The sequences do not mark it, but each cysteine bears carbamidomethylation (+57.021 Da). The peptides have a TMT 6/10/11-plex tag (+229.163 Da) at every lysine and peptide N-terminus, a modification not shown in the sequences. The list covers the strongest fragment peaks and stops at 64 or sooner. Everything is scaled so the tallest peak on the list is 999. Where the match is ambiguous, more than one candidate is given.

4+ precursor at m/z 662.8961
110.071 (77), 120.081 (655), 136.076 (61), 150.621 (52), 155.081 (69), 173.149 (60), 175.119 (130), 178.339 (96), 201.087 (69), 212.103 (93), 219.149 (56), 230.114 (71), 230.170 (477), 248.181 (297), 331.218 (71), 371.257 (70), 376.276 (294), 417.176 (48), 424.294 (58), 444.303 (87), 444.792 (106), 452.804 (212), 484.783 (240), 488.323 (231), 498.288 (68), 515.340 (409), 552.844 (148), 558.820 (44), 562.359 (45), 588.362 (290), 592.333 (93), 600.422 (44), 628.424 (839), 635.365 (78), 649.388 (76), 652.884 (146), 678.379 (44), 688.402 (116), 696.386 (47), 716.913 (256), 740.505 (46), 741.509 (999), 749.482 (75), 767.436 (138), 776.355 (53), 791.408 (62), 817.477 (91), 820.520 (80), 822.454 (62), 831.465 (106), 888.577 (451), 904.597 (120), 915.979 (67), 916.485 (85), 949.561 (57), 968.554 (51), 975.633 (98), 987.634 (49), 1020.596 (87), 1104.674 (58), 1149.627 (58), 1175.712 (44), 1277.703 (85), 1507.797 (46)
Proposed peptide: TLALLFVGATGAEAEAGGGKK, probability 99%
Monoisotopic mass: 2647.5517 Da
Intensity explained: 70%
Bonds covered: 17 of 20
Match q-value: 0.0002
Protein match: Myosin-1 (MYH1, P12882)
Species: Homo sapiens
Neutral mass: 2647.555 Da
Explained peaks: 741.509 -> b5, 628.424 -> b4, 120.081 -> imm F, 230.170 -> cleaved tag, 888.577 -> b6, 515.340 -> b3, 376.276 -> y1, 588.362 -> y8++, 716.913 -> y11++, 488.323 -> y6++, 452.804 -> y5++, 552.844 -> y7++, 652.884 -> y9++, 767.436 -> y12++, 904.597 -> y5, 688.402 -> y10++, 831.465 -> y14++, 975.633 -> y6, 212.103 -> internal GAT-H2O, 444.303 -> b2, 230.114 -> internal GAT, 331.218 -> b1, 201.087 -> internal AE, 822.454 -> y14-H2O++, 1104.674 -> y7, 424.294 -> y4++, 1175.712 -> y8

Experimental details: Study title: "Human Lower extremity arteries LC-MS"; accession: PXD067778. The specimen is from Homo sapiens. Sample details: material: lower extremity artery. Digestion protease: trypsin. Which instrument and fragmentation? TripleTOF 5600 and HCD.